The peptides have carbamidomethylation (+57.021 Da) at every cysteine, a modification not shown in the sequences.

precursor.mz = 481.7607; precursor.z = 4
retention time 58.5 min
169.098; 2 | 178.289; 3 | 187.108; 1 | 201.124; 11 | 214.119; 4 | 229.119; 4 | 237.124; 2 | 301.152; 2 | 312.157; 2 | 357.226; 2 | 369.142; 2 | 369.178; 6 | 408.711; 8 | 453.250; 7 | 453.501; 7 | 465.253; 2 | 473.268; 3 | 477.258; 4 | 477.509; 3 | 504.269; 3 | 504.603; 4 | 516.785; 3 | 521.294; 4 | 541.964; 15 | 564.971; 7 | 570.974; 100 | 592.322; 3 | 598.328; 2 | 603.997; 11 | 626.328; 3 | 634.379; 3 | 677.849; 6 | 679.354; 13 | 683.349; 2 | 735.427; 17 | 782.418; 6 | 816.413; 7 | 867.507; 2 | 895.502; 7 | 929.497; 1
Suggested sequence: GGVSLRPGDGVIHSW[Trp->Kynurenin]LNR, fairly confident
Mods: oxidation to kynurenine on W15
Elemental formula: C83H134N28O25
Monoisotopic mass: 1923.0075 Da
Precursor error: +3.2 ppm
Share of listed intensity explained: 74%
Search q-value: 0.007
Protein match: Aconitate hydratase B (acnB, P36683)
Species: Escherichia coli
Order not shown by the fragments: P7-V11, W15-R18
Identified fragments: 592.322 y4, 679.354 y5, 816.413 y6, 408.711 y6++, 929.497 y7, 465.253 y7++, 677.849 y12++, 504.269 y13+++, 541.964 y14+++, 570.974 y15+++, 603.997 y16+++, 453.250 y16++++, 214.119 b3, 301.152 b4, 477.258 parent-H2O++++, 477.509 parent-NH3++++, 169.098 int VS-H2O, 187.108 int VS, 201.124 int SL, 357.226 int SLR, 453.501 y16++++ isotope, 504.603 y13+++ isotope

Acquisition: Species of origin: Escherichia coli. Whole-cell cross-linking of E. coli, RpoB pull-down, digestion, peptide size-exclusion chromatography fractionation; LC-MS/MS on Orbitrap Fusion Lumos. Sample details: fraction: peptide SEC fraction 11. Proteolysis: trypsin. The instrument was Orbitrap Fusion Lumos, and the fragmentation method was HCD.